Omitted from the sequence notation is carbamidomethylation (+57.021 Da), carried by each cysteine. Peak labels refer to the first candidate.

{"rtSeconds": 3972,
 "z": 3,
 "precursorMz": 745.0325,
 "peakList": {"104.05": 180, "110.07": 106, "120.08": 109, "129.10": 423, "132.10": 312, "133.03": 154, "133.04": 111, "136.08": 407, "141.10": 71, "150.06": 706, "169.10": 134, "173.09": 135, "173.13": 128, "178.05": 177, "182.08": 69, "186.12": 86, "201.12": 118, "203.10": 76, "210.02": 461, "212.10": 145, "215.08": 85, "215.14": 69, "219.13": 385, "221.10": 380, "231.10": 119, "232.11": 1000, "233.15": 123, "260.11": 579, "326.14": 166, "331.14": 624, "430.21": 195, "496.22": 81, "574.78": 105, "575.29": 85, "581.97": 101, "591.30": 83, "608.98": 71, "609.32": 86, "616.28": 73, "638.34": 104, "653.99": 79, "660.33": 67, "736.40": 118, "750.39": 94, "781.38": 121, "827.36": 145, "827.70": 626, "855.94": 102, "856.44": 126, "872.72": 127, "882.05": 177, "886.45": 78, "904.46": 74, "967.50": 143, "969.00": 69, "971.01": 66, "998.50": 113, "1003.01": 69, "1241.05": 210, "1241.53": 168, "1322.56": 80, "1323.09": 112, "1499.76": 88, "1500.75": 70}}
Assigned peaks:
232.11	a2
150.06	y1
331.14	b3
260.11	b2
221.10	y2
430.21	b4
104.05	Imm-M
326.14	int NPN
856.44	b16^2+ 13C
133.04	a1
855.94	b16^2+
750.39	b14^2+
904.46	b17-17^2+
Top hit: CVAVADAKKSLELNPNNSTAM
Conf.: 90%
Mods: only the fixed ones | Elemental formula: C92H157N27O33S2 | Monoisotopic mass: 2232.0879 Da | Mass error: -5.5 ppm | Bond coverage: 7 of 20 | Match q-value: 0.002 | Protein match: Protein SGT1 homolog (SUGT1, Q9Y2Z0) | Position in protein: 62-82 | Peptide ends: one end was not made by the enzyme

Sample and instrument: The sample was sourced from Homo sapiens. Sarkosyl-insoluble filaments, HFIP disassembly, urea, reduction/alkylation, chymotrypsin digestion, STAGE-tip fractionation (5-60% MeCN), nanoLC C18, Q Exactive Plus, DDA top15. Sample conditions: material: prefrontal cortex, sarkosyl-insoluble filament extract; clinical group: FTLD-TDP type C; extract: sarkosyl-insoluble, chymotrypsin digest; fraction: 4. Digestion: chymotrypsin. For these measurements the instrument was Q Exactive Plus and fragmentation was done by HCD.